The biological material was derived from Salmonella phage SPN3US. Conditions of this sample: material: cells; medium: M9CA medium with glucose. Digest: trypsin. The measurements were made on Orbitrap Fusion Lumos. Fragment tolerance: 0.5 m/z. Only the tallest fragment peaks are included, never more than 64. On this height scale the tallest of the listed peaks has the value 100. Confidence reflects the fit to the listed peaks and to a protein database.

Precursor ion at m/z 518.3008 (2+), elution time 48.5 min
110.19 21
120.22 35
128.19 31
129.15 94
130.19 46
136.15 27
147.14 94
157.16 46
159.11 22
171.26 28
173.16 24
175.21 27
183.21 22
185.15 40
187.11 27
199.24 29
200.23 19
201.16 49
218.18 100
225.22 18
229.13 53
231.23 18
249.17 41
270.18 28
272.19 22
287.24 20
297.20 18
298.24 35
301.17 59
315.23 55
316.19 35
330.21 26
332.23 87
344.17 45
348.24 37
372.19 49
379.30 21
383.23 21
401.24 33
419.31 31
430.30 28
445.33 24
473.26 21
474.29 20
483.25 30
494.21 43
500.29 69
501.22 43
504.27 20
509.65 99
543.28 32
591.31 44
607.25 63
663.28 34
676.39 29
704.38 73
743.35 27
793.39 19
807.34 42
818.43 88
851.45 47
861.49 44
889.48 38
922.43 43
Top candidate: RTVFSLNAK (0.98)
Elemental formula: C46H78N14O13
Calculated monoisotopic mass: 1034.5873 Da
Precursor error: -0.2 ppm
Bond coverage: 5 of 8
Protein match: Putative major capsid protein (SPN3US_0075, G5DEG8)
Location: 344-352
Organism: Salmonella phage
Precursor neutral mass: 1034.587 Da
Residues whose order the peaks leave open: R1-F4
Annotation:
- imm(F), 120.22
- a1, 129.15
- y1, 147.14
- y2, 218.18
- y3, 332.23
- y4, 445.33
- b4, 504.27
- p-18^2, 509.65
- b5, 591.31
- a6, 676.39
- b6, 704.38
- b7, 818.43
- b8, 889.48